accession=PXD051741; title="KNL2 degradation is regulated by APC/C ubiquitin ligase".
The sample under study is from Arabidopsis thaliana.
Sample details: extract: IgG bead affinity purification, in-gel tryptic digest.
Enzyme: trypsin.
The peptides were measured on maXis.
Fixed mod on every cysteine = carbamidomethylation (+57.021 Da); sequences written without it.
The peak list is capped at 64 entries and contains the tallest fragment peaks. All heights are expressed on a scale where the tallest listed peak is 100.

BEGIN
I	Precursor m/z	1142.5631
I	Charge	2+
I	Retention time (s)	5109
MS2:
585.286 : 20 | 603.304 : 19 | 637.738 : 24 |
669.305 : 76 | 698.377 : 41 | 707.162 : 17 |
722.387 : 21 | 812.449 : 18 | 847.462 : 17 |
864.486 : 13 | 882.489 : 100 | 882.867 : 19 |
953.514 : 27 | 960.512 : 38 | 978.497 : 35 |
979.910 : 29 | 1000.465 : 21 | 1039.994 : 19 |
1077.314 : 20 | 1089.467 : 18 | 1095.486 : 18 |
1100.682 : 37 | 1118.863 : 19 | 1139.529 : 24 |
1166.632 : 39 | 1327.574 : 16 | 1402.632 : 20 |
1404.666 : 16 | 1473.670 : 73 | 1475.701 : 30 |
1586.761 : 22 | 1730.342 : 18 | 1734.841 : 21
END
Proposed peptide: EGEGVLLLAPWEEYFMSSVK
Estimated probability: 90%
Other possibilities: none found
Modifications: none
Intensity explained: 31%
Cleavages seen: 5 of 19
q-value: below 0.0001
Observed mass: 2283.112 Da
Stretches of unproven order: E1-L6, P10-Y14, F15-K20
Annotation:
b6+: 585.286
b7+: 698.377
b9-H2O+: 864.486
b9+: 882.489
y11+: 1402.632
y12+: 1473.670
b14+: 1586.761